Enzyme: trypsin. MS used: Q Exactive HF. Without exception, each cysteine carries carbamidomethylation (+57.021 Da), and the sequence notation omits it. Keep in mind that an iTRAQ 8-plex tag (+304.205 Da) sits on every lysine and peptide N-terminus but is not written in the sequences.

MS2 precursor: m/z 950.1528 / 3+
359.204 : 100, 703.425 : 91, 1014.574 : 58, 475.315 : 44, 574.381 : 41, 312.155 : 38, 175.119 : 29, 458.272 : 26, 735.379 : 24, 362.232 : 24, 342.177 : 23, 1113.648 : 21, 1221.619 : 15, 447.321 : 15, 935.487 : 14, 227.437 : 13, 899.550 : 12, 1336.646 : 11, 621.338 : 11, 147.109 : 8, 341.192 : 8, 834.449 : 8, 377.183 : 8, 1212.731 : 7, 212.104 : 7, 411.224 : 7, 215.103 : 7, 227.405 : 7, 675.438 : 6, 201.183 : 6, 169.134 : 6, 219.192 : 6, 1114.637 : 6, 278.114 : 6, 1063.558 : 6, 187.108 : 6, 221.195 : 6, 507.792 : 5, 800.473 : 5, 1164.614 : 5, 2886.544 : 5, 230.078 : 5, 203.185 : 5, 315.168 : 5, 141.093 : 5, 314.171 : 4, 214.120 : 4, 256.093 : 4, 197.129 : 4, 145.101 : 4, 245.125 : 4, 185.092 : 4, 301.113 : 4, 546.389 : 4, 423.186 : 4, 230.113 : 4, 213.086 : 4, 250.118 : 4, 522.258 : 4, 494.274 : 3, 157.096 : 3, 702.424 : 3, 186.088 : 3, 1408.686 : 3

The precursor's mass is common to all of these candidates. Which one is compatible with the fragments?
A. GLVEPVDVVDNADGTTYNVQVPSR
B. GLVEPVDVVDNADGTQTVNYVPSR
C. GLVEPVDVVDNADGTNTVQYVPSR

B, peptide GLVEPVDVVDNADGTQTVNYVPSR. Matched b and y ion counts: 16 for A, 20 for B and 17 for C.

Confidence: very strong
Ion assignments: 175.119 (y1), 359.204 (y3), 458.272 (y4), 621.338 (y5), 735.379 (y6), 834.449 (y7), 935.487 (y8), 1063.558 (y9), 1164.614 (y10), 1221.619 (y11), 1336.646 (y12), 362.232 (b1), 475.315 (b2), 574.381 (b3), 703.425 (b4), 800.473 (b5), 899.550 (b6), 1014.574 (b7), 1113.648 (b8), 1212.731 (b9), 245.125 (y2-NH3), 341.192 (y3-H2O), 342.177 (y3-NH3), 447.321 (a2), 546.389 (a3), 675.438 (a4), 157.096 (int(PS-CO)), 169.134 (int(PV-CO)), 185.092 (int(PS)), 186.088 (int(NA)), 187.108 (int(VD-CO)), 197.129 (int(PV)), 212.104 (int(TQ-H2O)), 214.120 (int(VN)), 215.103 (int(VD)), 230.078 (int(DN)), 230.113 (int(TQ)), 250.118 (int(NY-CO)), 278.114 (int(NY)), 301.113 (int(DNA)), 312.155 (int(PVD)), 314.171 (int(VDV)), 315.168 (int(TVN)), 377.183 (int(VNY)), 411.224 (int(PVDV))